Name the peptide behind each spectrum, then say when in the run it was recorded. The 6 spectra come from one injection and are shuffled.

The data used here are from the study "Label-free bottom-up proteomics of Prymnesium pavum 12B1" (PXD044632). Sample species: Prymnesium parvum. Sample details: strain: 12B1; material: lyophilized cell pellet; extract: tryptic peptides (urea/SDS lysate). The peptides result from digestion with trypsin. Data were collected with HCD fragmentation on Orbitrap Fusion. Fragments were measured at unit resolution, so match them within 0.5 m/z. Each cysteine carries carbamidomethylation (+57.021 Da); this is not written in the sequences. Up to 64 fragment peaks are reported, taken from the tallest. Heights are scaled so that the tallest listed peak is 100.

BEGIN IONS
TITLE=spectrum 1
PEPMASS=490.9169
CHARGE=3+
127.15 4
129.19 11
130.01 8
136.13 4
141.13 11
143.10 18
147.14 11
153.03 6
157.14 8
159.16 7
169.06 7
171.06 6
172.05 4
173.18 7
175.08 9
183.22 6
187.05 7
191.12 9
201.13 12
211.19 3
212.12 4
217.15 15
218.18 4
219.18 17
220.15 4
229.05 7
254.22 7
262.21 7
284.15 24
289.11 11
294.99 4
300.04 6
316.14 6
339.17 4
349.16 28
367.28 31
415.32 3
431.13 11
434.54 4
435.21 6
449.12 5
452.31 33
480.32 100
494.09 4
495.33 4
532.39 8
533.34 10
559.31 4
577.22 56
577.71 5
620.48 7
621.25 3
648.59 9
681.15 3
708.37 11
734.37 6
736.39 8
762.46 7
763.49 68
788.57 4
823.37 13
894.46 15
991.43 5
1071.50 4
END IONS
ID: RPLLPADMPMSDK (prob. 99%)
Fragment annotation: 480.32 b4 or y4; 763.49 b7; 577.22 y5; 367.28 b3; 349.16 y3; 894.46 y8 or b8; 823.37 y7; 289.11 y5²⁺ or b5²⁺; 147.14 y1; 129.19 a1; 708.37 y6; 175.08 y3²⁺; 648.59 b6; 254.22 b2; 262.21 y2; 991.43 y9
RT: 67.9 min

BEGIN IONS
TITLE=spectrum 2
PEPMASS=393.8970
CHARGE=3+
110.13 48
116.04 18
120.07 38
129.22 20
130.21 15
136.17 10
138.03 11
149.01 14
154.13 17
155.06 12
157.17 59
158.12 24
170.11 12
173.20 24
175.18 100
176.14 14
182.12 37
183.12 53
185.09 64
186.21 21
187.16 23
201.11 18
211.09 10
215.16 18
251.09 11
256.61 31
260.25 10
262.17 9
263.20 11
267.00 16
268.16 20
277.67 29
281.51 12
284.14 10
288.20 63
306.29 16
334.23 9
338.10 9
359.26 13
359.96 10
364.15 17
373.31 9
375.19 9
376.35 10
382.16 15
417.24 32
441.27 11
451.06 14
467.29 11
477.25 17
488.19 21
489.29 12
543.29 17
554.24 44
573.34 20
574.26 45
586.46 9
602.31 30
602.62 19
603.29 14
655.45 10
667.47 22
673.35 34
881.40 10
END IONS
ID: QVATLLHELR (prob. 99%)
Fragment annotation: 175.18 y1; 288.20 y2; 157.17 y1-H2O; 110.13 H immonium; 554.24 y4; 417.24 y3; 667.47 y5; 441.27 y7²⁺; 211.09 b2-NH3; 881.40 y7; 334.23 y5²⁺
RT: 65.0 min

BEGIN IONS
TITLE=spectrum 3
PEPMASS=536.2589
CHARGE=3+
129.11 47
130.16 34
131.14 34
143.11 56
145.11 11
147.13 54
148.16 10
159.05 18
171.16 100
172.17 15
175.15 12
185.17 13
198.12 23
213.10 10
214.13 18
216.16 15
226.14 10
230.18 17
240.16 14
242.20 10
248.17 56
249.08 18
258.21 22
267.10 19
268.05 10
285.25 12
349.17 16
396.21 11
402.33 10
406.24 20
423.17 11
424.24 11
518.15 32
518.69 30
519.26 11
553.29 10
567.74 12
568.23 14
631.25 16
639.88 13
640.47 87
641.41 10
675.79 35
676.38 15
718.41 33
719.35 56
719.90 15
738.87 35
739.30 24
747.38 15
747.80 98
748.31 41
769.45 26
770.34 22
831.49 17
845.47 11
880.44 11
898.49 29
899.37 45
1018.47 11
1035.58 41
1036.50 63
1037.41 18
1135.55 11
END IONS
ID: LGSAGSVHEESFGTTK (prob. 99%)
Fragment annotation: 171.16 b2; 747.80 y15²⁺; 640.47 y6; 1036.50 b11-H2O; 248.17 y2; 143.11 a2; 147.13 y1; 129.11 y1-H2O; 1035.58 y9; 675.79 y13²⁺; 518.15 y9²⁺; 898.49 y8; 769.45 y7; 258.21 b3; 406.24 y4; 1037.41 b11-H2O+i; 230.18 a3 or y2-H2O; 349.17 y3; 240.16 b3-H2O; 639.88 y12²⁺; 567.74 y10²⁺; 175.15 y3²⁺; 1018.47 y9-NH3; 880.44 y8-H2O; 641.41 y6+i; 553.29 y5
RT: 39.7 min

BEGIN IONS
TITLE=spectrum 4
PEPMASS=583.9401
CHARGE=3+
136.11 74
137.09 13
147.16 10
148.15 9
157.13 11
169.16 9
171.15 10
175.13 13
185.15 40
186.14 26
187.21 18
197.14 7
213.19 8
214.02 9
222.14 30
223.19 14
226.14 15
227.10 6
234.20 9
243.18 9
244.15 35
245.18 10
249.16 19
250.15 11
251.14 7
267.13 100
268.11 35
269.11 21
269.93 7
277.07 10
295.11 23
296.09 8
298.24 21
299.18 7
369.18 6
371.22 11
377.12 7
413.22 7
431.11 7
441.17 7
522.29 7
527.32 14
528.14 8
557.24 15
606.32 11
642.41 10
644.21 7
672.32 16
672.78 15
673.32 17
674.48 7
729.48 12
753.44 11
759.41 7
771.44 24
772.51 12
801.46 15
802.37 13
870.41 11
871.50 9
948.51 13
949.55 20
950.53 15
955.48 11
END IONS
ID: MYLGSSYFEDANKPK (prob. 99%)
Fragment annotation: 267.13 a2; 136.11 Y immonium; 244.15 y2; 295.11 b2; 949.55 b8; 226.14 y2-H2O; 557.24 y5; 950.53 b8+i; 801.46 y7; 948.51 y8; 147.16 y1; 277.07 b2-H2O
RT: 73.6 min

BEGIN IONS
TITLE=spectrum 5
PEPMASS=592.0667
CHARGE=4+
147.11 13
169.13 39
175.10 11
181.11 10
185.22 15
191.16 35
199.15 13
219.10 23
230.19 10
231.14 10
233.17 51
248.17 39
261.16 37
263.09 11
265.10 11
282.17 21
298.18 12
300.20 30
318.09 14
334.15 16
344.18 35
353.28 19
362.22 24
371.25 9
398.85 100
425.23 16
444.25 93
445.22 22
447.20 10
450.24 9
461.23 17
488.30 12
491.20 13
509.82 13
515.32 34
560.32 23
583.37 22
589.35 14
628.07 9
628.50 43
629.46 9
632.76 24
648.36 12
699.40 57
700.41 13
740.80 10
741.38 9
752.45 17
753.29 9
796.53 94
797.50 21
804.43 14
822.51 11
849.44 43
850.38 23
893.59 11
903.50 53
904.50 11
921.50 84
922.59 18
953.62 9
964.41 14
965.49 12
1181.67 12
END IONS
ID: IFLHHSSVPYTESAPALAPVTK (prob. 99%)
Fragment annotation: 398.85 y8²⁺; 796.53 y8; 444.25 y4; 921.50 b8; 699.40 y7; 903.50 b8-H2O; 233.17 a2; 628.50 y6; 248.17 y2; 261.16 b2; 515.32 y5; 445.22 y4+i; 797.50 y8+i; 922.59 b8+i; 461.23 b8²⁺; 804.43 b7-H2O; 147.11 y1; 700.41 y7+i; 509.82 b9²⁺; 1181.67 b10; 648.36 b5; 822.51 b7; 904.50 b8-H2O+i; 231.14 y2-NH3; 230.19 y2-H2O; 629.46 y6+i
RT: 73.5 min

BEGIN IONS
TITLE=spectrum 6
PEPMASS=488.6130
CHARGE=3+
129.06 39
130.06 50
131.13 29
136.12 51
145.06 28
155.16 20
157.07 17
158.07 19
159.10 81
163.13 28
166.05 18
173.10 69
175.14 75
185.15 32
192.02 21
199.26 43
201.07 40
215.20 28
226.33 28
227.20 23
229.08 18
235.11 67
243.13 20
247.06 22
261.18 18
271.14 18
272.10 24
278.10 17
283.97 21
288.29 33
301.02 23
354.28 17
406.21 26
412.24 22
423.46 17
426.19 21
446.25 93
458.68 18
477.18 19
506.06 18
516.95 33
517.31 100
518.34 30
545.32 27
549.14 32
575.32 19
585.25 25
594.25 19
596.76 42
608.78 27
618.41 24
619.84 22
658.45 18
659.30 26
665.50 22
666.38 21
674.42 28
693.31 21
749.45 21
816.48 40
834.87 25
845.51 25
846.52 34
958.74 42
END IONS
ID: ASLPHIGASLASALR (prob. 99%)
Fragment annotation: 517.31 y5; 446.25 y4; 159.10 b2; 175.14 y1; 596.76 y12²⁺; 288.29 y2; 518.34 y5+i; 845.51 y9; 272.10 b3; 158.07 y1-NH3; 423.46 y9²⁺
RT: 86.1 min